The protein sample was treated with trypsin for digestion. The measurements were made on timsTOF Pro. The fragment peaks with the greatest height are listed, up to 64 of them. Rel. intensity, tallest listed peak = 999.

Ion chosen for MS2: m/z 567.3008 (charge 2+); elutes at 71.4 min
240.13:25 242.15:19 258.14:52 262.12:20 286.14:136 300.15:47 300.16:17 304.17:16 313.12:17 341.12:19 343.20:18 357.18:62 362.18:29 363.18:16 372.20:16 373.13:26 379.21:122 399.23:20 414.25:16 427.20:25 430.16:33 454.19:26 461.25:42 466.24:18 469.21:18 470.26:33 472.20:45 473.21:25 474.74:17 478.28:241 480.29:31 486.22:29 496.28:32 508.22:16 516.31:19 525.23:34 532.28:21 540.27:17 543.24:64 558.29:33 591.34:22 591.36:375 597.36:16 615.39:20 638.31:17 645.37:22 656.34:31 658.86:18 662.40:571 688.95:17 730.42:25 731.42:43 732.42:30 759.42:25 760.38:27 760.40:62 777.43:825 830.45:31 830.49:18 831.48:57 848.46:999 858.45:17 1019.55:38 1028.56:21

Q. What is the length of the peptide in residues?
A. Its length is 11 residues.

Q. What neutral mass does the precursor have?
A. 1132.587 Da [(m/z − 1.00728) × 2].

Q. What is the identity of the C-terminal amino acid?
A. R, that is, arginine.

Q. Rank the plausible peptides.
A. DGLADAIVFGR
How sure: near certain

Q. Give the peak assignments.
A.
| m/z | ion |
|---|---|
| 242.15 | int(GLA) |
| 258.14 | a3 |
| 286.14 | b3 |
| 300.15 | int(LAD) |
| 304.17 | int(VFG) |
| 357.18 | b4 |
| 362.18 | y3-NH3 |
| 379.21 | y3 |
| 454.19 | b5-H2O |
| 461.25 | y4-NH3 |
| 472.20 | b5 |
| 478.28 | y4 |
| 525.23 | b6-H2O |
| 543.24 | b6 |
| 558.29 | precursor-H2O++ |
| 591.36 | y5 |
| 638.31 | b7-H2O |
| 645.37 | y6-NH3 |
| 662.40 | y6 |
| 759.42 | y7-H2O |
| 760.40 | y7-NH3 |
| 777.43 | y7 |
| 830.45 | y8-H2O |
| 848.46 | y8 |

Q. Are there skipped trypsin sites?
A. None.

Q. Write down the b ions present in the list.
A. b3, b4, b5 and b6.

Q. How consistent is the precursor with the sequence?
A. m/z (calc) = 567.3011; error = -0.6 ppm.

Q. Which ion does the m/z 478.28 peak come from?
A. m/z 478.28 is assigned as y4, that is, the last 4 residues (VFGR), charge 1+.